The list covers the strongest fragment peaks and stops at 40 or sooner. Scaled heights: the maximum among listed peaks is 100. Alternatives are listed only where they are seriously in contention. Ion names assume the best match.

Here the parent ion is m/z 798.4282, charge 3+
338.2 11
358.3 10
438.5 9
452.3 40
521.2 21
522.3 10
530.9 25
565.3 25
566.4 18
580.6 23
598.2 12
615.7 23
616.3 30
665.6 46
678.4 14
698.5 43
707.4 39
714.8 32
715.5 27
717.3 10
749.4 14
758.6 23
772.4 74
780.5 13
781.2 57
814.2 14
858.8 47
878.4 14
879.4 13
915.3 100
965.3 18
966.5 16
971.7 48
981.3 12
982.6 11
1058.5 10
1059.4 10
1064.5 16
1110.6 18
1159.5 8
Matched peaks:
b16++: 915.3
b17++: 971.7
b15++: 858.8
b11++: 665.6
y3: 452.3
b12++: 714.8
b10++: 616.3
y4: 565.3
b8++: 530.9
b13++: 758.6
y8: 965.3
y9: 1064.5
y6: 749.4
y7: 878.4
y5: 678.4
y2: 338.2
b9: 1159.5
First choice: [TMT6plex]-C[Carbamidomethyl]VTDAVQGVAVVSEAILNYR (90%)
Modifications: a TMT 6/10/11-plex tag on the N-terminus and carbamidomethylation on C1
Elemental formula: C101[13C]4H174N27[15N]O33S
Calculated monoisotopic mass: 2392.2623 Da
Precursor error: +0.2 ppm
Intensity explained: 51%
Bonds covered: 11 of 19
Species: Paratrimastix pyriformis
Order not shown by the fragments: C1-G8, Y19-R20

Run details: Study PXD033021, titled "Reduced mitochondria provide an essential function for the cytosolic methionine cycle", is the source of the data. Material from Paratrimastix pyriformis was analysed. The sample: material: cells; tmt channels: differential centrifugation subcellular fractions (LOPIT). The protein sample was treated with trypsin for digestion. Fragmentation by CID; spectra measured on Orbitrap Fusion. Low-resolution MS/MS; allow 0.5 m/z on fragment masses.